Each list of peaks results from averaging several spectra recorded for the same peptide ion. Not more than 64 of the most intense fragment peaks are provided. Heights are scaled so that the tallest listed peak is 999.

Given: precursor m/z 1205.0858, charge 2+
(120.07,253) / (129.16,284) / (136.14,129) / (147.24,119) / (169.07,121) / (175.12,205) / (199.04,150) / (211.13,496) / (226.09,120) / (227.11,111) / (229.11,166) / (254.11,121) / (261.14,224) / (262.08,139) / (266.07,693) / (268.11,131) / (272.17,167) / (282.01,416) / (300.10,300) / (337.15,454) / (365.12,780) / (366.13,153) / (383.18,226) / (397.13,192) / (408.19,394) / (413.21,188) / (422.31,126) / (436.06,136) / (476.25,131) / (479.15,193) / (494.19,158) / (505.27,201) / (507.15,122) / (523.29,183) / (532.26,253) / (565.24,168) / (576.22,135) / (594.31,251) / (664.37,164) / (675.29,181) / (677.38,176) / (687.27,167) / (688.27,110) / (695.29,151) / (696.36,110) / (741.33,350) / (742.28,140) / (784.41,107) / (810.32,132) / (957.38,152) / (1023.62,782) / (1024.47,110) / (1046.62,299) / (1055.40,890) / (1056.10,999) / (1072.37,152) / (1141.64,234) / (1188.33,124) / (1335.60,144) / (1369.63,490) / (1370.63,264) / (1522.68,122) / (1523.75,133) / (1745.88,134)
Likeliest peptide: (+42.01)-VSAPPAVGTAM(+15.99)PSLDFDTSVFNK
Confidence: 0.99
Explained intensity: 44%; Residues whose order the peaks leave open: V1-S2, G8-M11, P12-L14, N22-K23
Fragment assignments:
(120.07,253) "F immonium" / (129.16,284) "y1-H2O" / (136.14,129) "none" / (147.24,119) "none" / (169.07,121) "none" / (175.12,205) "none" / (199.04,150) "none" / (211.13,496) "b2-H2O" / (226.09,120) "none" / (227.11,111) "none" / (229.11,166) "b2" / (254.11,121) "none" / (261.14,224) "y2" / (262.08,139) "none" / (266.07,693) "none" / (268.11,131) "none" / (272.17,167) "a3" / (282.01,416) "b3-H2O" / (300.10,300) "b3" / (337.15,454) "none" / (365.12,780) "none" / (366.13,153) "none" / (383.18,226) "none" / (397.13,192) "b4" / (408.19,394) "y3" / (413.21,188) "none" / (422.31,126) "none" / (436.06,136) "none" / (476.25,131) "b5-H2O" / (479.15,193) "none" / (494.19,158) "b5" / (505.27,201) "none" / (507.15,122) "y4" / (523.29,183) "none" / (532.26,253) "none" / (565.24,168) "b6" / (576.22,135) "y5-H2O" / (594.31,251) "y5" / (664.37,164) "b7" / (675.29,181) "none" / (677.38,176) "y6-H2O" / (687.27,167) "none" / (688.27,110) "none" / (695.29,151) "y6" / (696.36,110) "none" / (741.33,350) "none" / (742.28,140) "none" / (784.41,107) "none" / (810.32,132) "y7" / (957.38,152) "y8" / (1023.62,782) "none" / (1024.47,110) "none" / (1046.62,299) "y20-H2O++" / (1055.40,890) "y20++ or y9-NH3" / (1056.10,999) "none" / (1072.37,152) "y9" / (1141.64,234) "none" / (1188.33,124) "none" / (1335.60,144) "none" / (1369.63,490) "y12" / (1370.63,264) "y12 iso1" / (1522.68,122) "none" / (1523.75,133) "none" / (1745.88,134) "y16"

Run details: The sample is from Zea mays. How were the ions fragmented? By HCD. Fragments were measured at unit resolution, so match them within 0.5 m/z.